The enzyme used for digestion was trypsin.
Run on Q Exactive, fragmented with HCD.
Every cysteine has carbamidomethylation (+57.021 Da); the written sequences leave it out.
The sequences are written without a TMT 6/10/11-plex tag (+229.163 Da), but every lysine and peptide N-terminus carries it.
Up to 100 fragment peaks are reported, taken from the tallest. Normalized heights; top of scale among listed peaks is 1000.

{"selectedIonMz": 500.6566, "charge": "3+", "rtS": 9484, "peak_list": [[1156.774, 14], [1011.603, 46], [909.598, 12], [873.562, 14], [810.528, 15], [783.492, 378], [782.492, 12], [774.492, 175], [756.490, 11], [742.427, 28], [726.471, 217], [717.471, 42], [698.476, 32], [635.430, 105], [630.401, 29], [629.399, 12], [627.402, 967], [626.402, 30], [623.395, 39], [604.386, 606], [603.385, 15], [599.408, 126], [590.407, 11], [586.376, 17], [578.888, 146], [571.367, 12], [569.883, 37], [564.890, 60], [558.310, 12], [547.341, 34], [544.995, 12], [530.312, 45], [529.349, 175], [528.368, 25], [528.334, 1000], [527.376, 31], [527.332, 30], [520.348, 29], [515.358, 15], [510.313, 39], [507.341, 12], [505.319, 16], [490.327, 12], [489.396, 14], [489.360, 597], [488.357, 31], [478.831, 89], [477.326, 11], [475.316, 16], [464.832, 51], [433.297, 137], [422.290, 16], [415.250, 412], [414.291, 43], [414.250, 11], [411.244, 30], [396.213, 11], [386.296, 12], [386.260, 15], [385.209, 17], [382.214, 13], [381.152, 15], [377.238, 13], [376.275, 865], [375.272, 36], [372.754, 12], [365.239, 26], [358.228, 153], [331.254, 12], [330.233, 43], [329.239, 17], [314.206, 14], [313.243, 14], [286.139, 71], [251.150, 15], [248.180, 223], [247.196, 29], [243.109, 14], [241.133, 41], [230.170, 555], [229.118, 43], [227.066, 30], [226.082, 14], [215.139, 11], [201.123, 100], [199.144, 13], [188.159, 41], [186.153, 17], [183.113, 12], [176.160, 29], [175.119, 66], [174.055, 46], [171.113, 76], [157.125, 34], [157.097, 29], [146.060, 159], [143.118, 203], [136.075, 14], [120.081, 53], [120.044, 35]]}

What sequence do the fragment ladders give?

The neutral mass is 1498.948 Da for the 3+ precursor at m/z 500.6566.

The y ladder begins at 19.018 (water plus a proton) and is read from the C-terminus:
y1 376.275: +357.257 = K(+229.16)
y2 489.360: +113.085 = L/I
y3 604.386: +115.026 = D
y4 717.471: +113.085 = L/I
y5 774.492: +57.021 = G
y6 873.562: +99.070 = V
Last y -> MH+ (whole peptide): 626.39 = a gap that this step does not resolve

b ladder, read from the N-terminal end, beginning with a proton (1.007):
b1 358.228: +357.221 = Q with the terminal +229.16
b2 415.250: +57.022 = G
b3 528.334: +113.084 = L/I
b4 627.402: +99.068 = V
b5 726.471: +99.069 = V
b6 783.492: +57.021 = G
b8 1011.603: +228.111 = a gap (could be D + L/I, or E + V, or M + P, in either order)
Whole peptide (MH+, less water) minus the last b ion: 470.34 = a gap (could be K(+229.16) + L/I, in either order)

Answer: the peptide is QGLVVGIDLK, with calculated mass 1498.949 Da. The masses do not tell L from I, so that choice is not read from the ladders.

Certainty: 0.99
Ion assignments: 528.33 b3; 627.40 b4; 376.28 y1; 604.39 y3; 489.36 y2; 230.17 tag ion; 415.25 b2; 783.49 b6; 726.47 b5; 143.12 internal GL-CO; 774.49 y5; 358.23 b1; 599.41 a4; 201.12 internal ID-CO; 171.11 internal GL; 286.14 internal GID; 1011.60 b8; 229.12 internal ID; 330.23 a1; 717.47 y4; 698.48 a5; 157.10 internal VG; 586.38 y3-H2O; 385.21 internal VGID; 873.56 y6; 199.14 internal VV